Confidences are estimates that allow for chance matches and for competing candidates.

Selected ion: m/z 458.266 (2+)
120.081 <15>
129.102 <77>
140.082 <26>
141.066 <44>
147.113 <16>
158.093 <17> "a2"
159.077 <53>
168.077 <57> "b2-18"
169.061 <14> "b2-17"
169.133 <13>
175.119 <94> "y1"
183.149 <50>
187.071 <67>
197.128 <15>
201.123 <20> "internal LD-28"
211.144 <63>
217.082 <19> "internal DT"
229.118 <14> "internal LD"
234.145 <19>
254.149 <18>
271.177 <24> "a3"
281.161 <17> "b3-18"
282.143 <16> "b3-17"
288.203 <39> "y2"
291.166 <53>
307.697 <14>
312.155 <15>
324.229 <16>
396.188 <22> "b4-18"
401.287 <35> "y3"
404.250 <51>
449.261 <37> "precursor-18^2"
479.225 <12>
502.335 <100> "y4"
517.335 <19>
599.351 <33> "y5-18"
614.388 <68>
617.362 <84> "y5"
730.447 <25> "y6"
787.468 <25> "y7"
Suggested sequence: QGLDTLIR (0.99)
Modifications: none | Theoretical neutral mass: 914.5185 Da | Share of listed intensity explained: 49% | Order not fixed by the main ion series: none

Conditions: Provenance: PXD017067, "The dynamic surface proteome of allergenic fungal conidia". Live conidia washed in ammonium bicarbonate, shaved with trypsin for 5 min, filtered and dried; secreted proteins purified by C4 SPE and digested. Nano-RSLC C18 reversed-phase, Q Exactive Plus/HF, positive mode, Top10 DDA with HCD. The sample: organism: Alternaria alternata; material: resting conidia. Enzyme: trypsin.